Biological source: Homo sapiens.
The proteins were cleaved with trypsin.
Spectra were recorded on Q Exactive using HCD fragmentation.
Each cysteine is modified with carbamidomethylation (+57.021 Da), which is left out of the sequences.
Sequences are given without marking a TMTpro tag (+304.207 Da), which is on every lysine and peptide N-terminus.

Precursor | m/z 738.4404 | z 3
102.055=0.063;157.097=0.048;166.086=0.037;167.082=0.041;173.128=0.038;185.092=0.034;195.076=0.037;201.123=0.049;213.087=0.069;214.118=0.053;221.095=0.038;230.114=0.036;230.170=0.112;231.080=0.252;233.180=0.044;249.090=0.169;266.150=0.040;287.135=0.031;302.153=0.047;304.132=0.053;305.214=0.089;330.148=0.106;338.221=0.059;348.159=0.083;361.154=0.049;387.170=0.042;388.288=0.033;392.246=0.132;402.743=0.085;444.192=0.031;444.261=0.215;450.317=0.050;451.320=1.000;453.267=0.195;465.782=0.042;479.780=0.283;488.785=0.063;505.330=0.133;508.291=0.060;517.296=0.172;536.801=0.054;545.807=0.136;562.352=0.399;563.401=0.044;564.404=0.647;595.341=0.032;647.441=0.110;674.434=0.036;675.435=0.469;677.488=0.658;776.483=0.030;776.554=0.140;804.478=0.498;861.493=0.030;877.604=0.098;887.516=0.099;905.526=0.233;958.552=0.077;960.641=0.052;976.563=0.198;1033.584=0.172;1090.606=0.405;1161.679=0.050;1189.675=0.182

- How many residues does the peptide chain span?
  The peptide is 16 residues long.

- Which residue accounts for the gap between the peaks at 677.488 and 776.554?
  The gap amounts to 99.066; the matching residue is valine (V) at residue mass 99.068.

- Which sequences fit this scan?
  SLGIETAGGVM[+15.9949]TVLIK
Estimated confidence: firm, 99%

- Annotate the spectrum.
  451.320 → y1 +K
564.404 → y2 +I
677.488 → y3 +L
776.554 → y4 +V
877.604 → y5 +T
392.246 → b1 +S
505.330 → b2 +L
562.352 → b3 +G
675.435 → b4 +I
804.478 → b5 +E
905.526 → b6 +T
976.563 → b7 +A
1033.584 → b8 +G
1090.606 → b9 +G
1189.675 → b10 +V
960.641 → y6-64
887.516 → b6-18
958.552 → b7-18
647.441 → a4
776.483 → a5
1161.679 → a10
157.097 → internal GV
173.128 → internal TV-28
201.123 → internal TV
214.118 → internal GGV
221.095 → internal M[+15.9949]T-28
230.114 → internal TAG
231.080 → internal M[+15.9949]T-18
249.090 → internal M[+15.9949]T
287.135 → internal TAGG
304.132 → internal GVM[+15.9949]
330.148 → internal VM[+15.9949]T-18
348.159 → internal VM[+15.9949]T
361.154 → internal GGVM[+15.9949]
102.055 → imm E
305.214 → whole tag

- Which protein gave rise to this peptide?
  Heat shock cognate 71 kDa protein (HSPA8, P11142), residues 400 to 415.